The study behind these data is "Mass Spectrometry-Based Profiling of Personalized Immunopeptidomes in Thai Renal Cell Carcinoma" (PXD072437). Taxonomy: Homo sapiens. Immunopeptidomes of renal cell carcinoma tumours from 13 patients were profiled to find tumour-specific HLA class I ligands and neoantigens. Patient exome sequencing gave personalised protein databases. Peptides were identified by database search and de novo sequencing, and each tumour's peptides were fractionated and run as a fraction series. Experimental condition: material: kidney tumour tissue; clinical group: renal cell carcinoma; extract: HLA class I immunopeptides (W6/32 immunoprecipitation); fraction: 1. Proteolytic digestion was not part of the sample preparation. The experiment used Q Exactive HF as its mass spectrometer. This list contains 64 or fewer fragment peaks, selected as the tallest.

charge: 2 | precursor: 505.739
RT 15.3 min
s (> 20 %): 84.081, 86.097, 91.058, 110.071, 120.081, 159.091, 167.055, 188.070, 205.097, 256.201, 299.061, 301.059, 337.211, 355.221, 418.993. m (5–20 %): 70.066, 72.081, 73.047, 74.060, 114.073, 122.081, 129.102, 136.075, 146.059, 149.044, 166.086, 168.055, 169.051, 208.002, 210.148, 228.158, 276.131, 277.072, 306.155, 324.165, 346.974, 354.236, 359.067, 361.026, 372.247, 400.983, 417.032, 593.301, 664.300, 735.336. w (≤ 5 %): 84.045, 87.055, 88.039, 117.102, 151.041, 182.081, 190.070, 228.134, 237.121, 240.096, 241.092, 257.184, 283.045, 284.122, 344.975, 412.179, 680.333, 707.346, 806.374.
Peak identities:
* 205.097 = y1+
* 276.131 = y2+
* 324.165 = b3+
* 664.300 = b7+
* 735.336 = b8+
* 806.374 = b9+
* 306.155 = b3-H2O+
* 707.346 = a8+
* 70.066 = imm P
* 72.081 = imm V
* 88.039 = imm D
* 110.071 = imm H
* 159.091 = imm W
Likeliest peptide: VSHPDAGAAW (confidence 0.90)
Molecular formula: C45H63N13O14
Monoisotopic mass: 1009.4617 Da
Intensity explained: 18%
Bonds covered: 4 of 9
Residues the ladder does not order: V1-H3, P4-G7